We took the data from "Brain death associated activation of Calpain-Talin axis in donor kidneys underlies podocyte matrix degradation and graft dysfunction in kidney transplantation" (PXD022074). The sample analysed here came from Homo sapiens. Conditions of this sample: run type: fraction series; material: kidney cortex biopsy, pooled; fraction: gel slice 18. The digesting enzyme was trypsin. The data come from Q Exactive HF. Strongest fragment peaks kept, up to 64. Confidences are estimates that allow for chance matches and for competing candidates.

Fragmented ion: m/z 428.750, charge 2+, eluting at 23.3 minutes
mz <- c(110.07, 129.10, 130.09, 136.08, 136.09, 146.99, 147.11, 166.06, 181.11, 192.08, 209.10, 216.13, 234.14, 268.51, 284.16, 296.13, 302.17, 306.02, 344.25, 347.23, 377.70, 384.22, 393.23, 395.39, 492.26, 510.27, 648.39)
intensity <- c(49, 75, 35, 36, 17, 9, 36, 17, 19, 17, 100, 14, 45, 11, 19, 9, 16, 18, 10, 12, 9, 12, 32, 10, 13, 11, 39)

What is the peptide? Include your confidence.
AHSTLLSK
How sure: 99%
Competing matches: n/a

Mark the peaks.
147.11 y1; 234.14 y2; 347.23 y3; 648.39 y6; 393.23 y7^2; 209.10 b2; 296.13 b3; 510.27 b5; 129.10 y1-18; 130.09 y1-17; 216.13 y2-18; 384.22 y7-18^2; 492.26 b5-18; 181.11 a2; 284.16 int STL-18; 302.17 int STL; 110.07 imm. H

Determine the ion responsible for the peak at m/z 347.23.
m/z: 347.23 | Ion: y3 | Description: the last 3 residues (LSK), charge 1+

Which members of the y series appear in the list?
y1, y2, y3, y6 and y7.

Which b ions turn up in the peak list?
b2, b3 and b5.

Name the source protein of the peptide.
Protein NipSnap homolog 1 (NIPSNAP1, Q9BPW8), residues 58 to 65.